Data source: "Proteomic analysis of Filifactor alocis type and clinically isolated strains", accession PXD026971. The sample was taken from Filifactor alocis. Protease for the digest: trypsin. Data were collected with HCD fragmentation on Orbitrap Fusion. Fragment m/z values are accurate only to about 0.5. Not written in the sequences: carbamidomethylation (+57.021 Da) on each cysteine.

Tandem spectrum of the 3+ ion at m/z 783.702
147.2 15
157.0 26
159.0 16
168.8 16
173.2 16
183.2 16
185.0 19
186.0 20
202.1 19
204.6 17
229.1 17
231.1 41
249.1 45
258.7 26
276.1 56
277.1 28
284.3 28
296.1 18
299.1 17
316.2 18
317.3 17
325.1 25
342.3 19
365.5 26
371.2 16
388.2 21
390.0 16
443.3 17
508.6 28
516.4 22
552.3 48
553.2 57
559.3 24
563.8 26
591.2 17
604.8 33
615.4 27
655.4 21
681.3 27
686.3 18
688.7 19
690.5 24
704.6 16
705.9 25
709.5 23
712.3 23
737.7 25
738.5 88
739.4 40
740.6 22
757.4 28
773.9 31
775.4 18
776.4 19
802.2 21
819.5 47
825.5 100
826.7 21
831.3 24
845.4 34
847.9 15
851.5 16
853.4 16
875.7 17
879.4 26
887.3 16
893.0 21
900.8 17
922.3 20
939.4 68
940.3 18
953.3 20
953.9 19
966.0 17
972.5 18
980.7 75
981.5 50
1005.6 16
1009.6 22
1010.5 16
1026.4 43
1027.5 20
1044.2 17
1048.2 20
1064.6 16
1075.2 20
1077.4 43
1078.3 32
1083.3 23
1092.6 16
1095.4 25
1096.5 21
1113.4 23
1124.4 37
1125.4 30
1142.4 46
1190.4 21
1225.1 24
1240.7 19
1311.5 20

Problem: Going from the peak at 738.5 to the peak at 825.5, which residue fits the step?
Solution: That is a gap of 87.0, so it matches serine (S) (residue mass 87.0).

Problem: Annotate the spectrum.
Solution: 276.1: y2+ +TR; 552.3: y4+ +YI; 681.3: y5+ +E; 738.5: y6+ +G; 825.5: y7+ +S; 939.4: y8+ +N; 1026.4: y9+ +S; 851.5: b7+; 1095.4: b9+ +ED; 604.8: b10++ +I; 705.9: b12++ +DS; 371.2: y3-H2O+; 443.3: b4-H2O+; 249.1: a2+; 980.7: y17++ or b8+; 739.4: y6+ 13C; 940.3: y8+ 13C; 1027.5: y9+ 13C; 1096.5: b9+ 13C

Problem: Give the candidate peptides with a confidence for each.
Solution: EFLADKFEDIDSNSGEYITR
Certainty: 0.99
Alternatives: n/a

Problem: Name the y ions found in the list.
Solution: y2, y4, y5, y6, y7, y8 and y9.